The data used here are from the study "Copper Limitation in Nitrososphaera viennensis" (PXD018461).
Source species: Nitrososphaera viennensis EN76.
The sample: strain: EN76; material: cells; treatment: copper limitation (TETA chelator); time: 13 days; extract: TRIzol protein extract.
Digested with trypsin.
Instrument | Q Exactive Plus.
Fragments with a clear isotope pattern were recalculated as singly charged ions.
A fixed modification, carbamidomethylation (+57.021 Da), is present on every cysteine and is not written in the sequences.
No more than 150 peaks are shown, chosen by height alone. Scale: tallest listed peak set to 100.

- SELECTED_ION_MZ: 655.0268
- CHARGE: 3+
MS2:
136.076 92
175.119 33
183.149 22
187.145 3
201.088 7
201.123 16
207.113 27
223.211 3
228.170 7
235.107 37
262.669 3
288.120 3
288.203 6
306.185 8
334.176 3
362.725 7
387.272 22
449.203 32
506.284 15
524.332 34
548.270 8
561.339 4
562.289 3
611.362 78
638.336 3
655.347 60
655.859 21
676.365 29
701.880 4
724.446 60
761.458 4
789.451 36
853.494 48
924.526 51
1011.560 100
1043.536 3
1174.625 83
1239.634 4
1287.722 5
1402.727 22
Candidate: KVSFVDIYSAELSHVIR
Confidence in the match: 99%
PTMs: none
Molecular formula: C90H143N23O26
Precursor error: +0.6 ppm
Matched intensity: 87%
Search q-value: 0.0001
Organism: Nitrososphaera viennensis
Order not fixed by the main ion series: K1-V2, S3-V5
Annotated peaks:
136.076,Imm-Y
175.119,y1
201.088,int(AE)
201.123,int(LS)
207.113,int(SF-CO)
228.170,b2
235.107,int(SF)
262.669,y4^2
288.120,int(SAE)
288.203,y2
306.185,y5^2
334.176,int(VSF)
362.725,y6^2
387.272,y3
449.203,int(SFVD)
506.284,y9^2
524.332,y4
561.339,b5
611.362,y5
676.365,b6
724.446,y6
761.458,a7
789.451,b7
853.494,y7
924.526,y8
1011.560,y9
1174.625,y10
1239.634,b11
1402.727,y12